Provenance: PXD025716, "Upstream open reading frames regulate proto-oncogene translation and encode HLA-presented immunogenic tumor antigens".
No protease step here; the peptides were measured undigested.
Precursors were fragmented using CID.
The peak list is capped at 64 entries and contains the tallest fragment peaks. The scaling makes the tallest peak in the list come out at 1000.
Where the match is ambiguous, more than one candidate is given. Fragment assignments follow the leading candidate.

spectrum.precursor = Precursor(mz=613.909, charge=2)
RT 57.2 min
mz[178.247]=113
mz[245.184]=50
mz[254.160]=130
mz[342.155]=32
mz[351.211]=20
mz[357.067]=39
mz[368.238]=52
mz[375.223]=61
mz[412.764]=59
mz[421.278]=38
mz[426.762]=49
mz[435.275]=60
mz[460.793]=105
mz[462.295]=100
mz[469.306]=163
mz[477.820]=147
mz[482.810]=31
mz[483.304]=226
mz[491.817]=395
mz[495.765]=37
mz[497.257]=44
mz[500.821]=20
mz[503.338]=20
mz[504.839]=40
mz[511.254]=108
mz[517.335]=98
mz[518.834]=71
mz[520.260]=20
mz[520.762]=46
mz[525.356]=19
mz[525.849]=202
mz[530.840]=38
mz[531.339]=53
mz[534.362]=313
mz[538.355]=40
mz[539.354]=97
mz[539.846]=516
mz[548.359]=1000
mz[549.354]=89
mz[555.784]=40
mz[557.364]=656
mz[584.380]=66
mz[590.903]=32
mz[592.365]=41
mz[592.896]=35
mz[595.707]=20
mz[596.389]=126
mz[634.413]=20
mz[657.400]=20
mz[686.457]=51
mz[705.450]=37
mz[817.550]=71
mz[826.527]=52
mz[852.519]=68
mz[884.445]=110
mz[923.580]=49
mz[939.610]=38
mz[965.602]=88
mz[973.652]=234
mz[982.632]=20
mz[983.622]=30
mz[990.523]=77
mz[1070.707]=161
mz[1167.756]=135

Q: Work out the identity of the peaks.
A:
245.18 → y2
817.55 → y7
973.65 → y8
1070.71 → y9
254.16 → b2
538.36 → b4
435.28 → b7 2+
982.63 → b8
491.82 → b8 2+
548.36 → b9 2+
592.37 → b5-NH3
852.52 → b7-NH3
426.76 → b7-NH3 2+
965.60 → b8-NH3
482.81 → b8-H2O 2+
483.30 → b8-NH3 2+
539.35 → b9-H2O 2+
539.85 → b9-NH3 2+

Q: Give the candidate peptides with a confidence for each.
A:
1. RPRKAFLLLL [very strong]

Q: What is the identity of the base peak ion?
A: Ion: b9 2+. m/z: 548.359. Corresponds to the first 9 residues (RPRKAFLLL), charge 2+.

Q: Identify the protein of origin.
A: Protein disulfide-isomerase A4 (PDIA4, P13667), residues 2 to 11.